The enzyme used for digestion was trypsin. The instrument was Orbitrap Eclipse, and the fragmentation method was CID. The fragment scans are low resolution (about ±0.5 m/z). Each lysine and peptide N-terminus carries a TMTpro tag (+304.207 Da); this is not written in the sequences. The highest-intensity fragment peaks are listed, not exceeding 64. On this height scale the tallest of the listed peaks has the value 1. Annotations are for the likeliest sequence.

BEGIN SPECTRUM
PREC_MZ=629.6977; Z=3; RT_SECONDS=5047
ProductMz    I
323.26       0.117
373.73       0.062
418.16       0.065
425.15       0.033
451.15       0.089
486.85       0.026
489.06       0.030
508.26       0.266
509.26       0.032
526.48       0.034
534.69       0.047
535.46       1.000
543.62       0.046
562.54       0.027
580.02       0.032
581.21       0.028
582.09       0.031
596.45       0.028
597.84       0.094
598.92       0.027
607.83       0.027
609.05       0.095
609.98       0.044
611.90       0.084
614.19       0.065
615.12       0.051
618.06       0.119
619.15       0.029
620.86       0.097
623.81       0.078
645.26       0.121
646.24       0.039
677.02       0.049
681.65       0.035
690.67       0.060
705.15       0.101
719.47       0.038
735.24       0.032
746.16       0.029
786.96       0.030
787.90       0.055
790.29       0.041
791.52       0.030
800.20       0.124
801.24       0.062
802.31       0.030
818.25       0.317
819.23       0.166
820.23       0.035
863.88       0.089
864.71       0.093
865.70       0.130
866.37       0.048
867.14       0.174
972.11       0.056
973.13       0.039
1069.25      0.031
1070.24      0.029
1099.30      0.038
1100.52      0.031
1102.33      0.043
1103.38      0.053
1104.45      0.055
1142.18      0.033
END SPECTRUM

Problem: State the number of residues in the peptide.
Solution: Number of residues: 12.

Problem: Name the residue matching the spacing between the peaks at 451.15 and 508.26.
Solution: Gap: 57.11 | Match: glycine (G) | Residue mass: 57.02

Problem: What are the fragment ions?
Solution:
y1 +K	451.15
y2 +G	508.26
y3 +H	645.26
y3++	323.26
y4 +T	746.16
y7++ +PPE	535.46
y11++	735.24
b1 +I	418.16
b2 +A	489.06
b3 +E	618.06
b4 +S	705.15
b5 +L	818.25
b5-H2O	800.20
y2 13C	509.26
b3 13C	619.15
y3 13C	646.24
b5-H2O 13C	801.24
b5 13C	819.23

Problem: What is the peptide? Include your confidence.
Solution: IAESLPPETHGK
How sure: 99%

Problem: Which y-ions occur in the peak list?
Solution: y1, y2, y3, y4, y7 and y11.

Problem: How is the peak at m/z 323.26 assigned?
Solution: The ion y3++ accounts for m/z 323.26: the last 3 residues (HGK), charge 2+.

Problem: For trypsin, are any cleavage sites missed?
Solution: No site was missed.